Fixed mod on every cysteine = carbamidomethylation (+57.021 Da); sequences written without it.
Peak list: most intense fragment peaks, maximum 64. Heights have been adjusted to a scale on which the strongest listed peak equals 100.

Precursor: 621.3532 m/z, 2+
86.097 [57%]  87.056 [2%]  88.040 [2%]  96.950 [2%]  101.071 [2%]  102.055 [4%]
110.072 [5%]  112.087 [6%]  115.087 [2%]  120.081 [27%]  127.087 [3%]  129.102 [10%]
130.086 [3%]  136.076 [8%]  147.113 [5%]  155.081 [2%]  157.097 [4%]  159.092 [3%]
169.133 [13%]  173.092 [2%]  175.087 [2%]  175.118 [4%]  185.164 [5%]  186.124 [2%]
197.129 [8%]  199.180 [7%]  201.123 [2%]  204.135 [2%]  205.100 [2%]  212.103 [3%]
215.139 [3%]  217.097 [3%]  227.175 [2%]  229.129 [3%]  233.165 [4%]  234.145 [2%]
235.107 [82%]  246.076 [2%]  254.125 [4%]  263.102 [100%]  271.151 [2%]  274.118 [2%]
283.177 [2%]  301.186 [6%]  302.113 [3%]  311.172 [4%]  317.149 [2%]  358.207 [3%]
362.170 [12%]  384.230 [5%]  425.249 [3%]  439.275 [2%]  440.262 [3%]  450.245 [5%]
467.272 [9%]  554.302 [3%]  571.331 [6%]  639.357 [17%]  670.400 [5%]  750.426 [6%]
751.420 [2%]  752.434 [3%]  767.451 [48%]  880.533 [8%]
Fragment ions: 86.097 [imm. L/I], 87.056 [imm. N], 88.040 [a1], 112.087 [imm. R-NH3], 120.081 [imm. F], 127.087 [internal PG-CO], 129.102 [y1-H2O], 130.086 [y1-NH3], 147.113 [y1], 155.081 [internal PG], 169.133 [internal PV-CO], 186.124 [y2-H2O], 197.129 [internal PV], 204.135 [y2], 235.107 [a2], 263.102 [b2], 271.151 [internal NR], 283.177 [y3-H2O], 301.186 [y3], 311.172 [internal PVN], 362.170 [b3], 384.230 [y7^2], 439.275 [y4-H2O], 440.262 [y4-NH3], 467.272 [internal PVNR], 554.302 [b5-H2O], 571.331 [y5], 670.400 [y6], 750.426 [y7-NH3], 767.451 [y7], 880.533 [y8]
Peptide: DFVIPVNRPGK
Est. probability: 99%
Chemical formula: C57H92N16O15; Monoisotopic mass: 1240.6928 Da; Precursor mass error: -0.8 ppm; Cleavages seen: 8 of 10; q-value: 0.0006; Measured neutral mass: 1240.692 Da; Termini: one end was not made by the enzyme

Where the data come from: Proteins were cut into peptides with trypsin. Fragmentation used: HCD.